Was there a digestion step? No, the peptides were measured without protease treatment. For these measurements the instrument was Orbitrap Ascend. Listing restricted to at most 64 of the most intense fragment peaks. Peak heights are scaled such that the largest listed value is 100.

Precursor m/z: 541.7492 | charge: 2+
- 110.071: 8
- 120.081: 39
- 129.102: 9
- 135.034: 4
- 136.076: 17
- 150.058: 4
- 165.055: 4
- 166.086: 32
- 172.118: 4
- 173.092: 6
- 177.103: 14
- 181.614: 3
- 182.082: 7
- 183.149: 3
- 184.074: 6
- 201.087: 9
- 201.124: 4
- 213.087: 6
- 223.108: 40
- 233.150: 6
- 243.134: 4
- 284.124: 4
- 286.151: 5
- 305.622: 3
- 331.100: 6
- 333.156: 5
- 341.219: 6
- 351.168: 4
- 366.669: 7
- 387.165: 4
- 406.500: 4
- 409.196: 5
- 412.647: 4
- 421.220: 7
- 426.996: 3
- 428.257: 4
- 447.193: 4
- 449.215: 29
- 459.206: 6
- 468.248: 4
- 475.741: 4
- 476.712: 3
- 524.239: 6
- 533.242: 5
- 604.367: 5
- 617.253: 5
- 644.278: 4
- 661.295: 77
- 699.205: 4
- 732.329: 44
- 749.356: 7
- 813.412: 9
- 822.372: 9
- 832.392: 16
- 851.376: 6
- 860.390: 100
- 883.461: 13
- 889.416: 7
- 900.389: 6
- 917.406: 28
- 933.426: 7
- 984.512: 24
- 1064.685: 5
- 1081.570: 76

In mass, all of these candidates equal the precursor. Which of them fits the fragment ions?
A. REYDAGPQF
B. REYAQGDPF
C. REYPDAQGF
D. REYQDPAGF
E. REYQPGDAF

C. Matching b and y ions: 5 for A, 5 for B, 11 for C, 7 for D and 5 for E.

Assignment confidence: 99%
Peak identities: imm F = 120.081, imm Y = 136.076, y1 = 166.086, internal PD = 213.087, y2 = 223.108, internal PDA = 284.124, b2 = 286.151, y3-H2O = 333.156, y3 = 351.168, b6(2+) = 366.669, a3 = 421.220, b3 = 449.215, b8(2+) = 459.206, y6-NH3 = 617.253, b5 = 661.295, b6 = 732.329, a7 = 832.392, b7 = 860.390, a8 = 889.416, b8-NH3 = 900.389, b8 = 917.406